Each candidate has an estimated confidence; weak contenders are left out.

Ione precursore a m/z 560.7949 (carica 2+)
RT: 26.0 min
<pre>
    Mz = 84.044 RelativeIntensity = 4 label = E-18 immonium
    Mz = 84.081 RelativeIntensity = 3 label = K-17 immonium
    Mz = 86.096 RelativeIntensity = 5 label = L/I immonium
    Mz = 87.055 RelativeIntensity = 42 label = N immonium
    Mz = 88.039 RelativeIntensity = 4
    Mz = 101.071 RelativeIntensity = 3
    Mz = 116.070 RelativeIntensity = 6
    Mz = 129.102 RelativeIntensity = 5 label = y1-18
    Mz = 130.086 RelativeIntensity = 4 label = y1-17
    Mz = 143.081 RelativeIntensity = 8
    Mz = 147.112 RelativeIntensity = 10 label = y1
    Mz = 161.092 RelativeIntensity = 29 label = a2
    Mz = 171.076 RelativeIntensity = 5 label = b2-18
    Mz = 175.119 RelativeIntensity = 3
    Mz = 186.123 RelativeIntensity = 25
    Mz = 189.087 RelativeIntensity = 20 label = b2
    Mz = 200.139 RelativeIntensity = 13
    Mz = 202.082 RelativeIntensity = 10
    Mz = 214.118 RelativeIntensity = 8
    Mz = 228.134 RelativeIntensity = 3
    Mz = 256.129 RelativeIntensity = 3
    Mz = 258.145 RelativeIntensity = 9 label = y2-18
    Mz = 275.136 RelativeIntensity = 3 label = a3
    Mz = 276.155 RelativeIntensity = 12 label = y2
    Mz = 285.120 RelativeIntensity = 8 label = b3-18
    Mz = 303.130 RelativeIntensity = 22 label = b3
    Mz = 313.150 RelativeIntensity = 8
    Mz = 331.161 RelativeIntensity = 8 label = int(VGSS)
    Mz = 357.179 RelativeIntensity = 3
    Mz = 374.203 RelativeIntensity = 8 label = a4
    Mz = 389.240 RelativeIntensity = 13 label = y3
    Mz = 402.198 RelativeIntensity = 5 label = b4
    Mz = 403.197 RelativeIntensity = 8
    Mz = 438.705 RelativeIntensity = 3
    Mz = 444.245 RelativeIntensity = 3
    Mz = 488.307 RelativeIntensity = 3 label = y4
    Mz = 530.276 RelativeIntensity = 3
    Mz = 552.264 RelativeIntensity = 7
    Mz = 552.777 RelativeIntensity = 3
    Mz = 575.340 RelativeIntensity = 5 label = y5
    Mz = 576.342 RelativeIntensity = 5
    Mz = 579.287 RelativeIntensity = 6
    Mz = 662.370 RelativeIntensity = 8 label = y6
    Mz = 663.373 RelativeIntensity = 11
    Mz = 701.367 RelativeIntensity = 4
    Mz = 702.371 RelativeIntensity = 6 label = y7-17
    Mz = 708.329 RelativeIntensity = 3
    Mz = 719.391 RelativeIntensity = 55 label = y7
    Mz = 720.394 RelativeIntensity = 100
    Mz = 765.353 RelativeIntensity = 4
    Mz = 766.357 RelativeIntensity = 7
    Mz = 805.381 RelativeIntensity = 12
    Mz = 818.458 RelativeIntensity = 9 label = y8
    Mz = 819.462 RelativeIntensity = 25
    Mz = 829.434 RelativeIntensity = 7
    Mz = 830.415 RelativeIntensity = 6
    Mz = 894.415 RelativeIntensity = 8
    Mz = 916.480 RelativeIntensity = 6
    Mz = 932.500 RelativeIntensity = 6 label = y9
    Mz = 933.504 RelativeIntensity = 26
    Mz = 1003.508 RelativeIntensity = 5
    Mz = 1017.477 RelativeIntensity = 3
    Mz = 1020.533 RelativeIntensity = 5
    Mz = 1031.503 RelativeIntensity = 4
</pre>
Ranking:
* TSNVGSSVIEK [near certain, 99%]
PTMs: none | Matched intensity: 45% | Observed mass: 1119.575 Da

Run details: Source species: Arabidopsis thaliana. Immunoprecipitation of tagged DCS proteins, on-bead Lys-C/trypsin digestion, StageTip cleanup; Easy-nLC 1200 with a 35 cm C18 column, 75 min gradient; Orbitrap Eclipse DDA with HCD fragmentation and ion-trap MS2. Recorded for this sample: genotype: DCS2 overexpression (YFP tag); treatment: immunoprecipitation bait DCS2 (YFP tag). The sample was digested using trypsin. MS/MS fragmentation: HCD.